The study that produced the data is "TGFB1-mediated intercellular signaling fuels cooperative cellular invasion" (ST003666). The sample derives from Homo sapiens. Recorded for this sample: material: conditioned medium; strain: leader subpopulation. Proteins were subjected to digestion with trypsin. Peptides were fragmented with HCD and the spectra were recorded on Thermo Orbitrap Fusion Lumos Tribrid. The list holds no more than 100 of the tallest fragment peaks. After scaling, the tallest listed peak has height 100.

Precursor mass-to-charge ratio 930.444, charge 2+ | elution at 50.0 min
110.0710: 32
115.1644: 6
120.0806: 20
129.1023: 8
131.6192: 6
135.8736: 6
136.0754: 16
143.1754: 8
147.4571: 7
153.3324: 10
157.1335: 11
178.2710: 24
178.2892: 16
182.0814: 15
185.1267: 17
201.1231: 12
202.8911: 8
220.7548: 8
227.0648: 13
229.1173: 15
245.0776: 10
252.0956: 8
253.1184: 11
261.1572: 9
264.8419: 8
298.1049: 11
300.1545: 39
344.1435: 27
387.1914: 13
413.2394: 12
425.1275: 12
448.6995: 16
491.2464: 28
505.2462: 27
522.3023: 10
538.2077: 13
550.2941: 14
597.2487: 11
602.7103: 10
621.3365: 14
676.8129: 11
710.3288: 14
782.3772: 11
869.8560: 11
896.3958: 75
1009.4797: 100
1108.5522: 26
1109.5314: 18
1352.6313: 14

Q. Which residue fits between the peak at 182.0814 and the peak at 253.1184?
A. Delta = 71.0370; match: alanine (A) (residue mass 71.0371).

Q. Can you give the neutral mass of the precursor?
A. M = (m/z − 1.00728) × 2 = 1858.873 Da.

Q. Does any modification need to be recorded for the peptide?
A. Reportable modification: yes; carbamidomethylation on C7.

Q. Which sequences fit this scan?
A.
1. ADIIHAC(cam)DIVEDAAIAY: 99%

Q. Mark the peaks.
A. 182.0814 (y(1)+) | 253.1184 (y(2)+) | 300.1545 (b(3)+) | 413.2394 (b(4)+) | 550.2941 (b(5)+) | 621.3365 (b(6)+) | 896.3958 (b(8)+) | 448.6995 (b(8)++) | 1009.4797 (b(9)+) | 505.2462 (b(9)++) | 1108.5522 (b(10)+) | 1352.6313 (b(12)+) | 676.8129 (b(12)++) | 522.3023 (a(5)+) | 157.1335 (internal AI-CO) | 185.1267 (internal AI) | 201.1231 (internal DI-CO) | 227.0648 (internal ED-H2O) | 229.1173 (internal DI) | 245.0776 (internal ED) | 344.1435 (internal VED) | 110.0710 (imm. H) | 136.0754 (imm. Y)

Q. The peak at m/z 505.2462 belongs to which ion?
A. Ion: b(9)++. m/z: 505.2462. Corresponds to the first 9 residues (ADIIHACDI), charge 2+.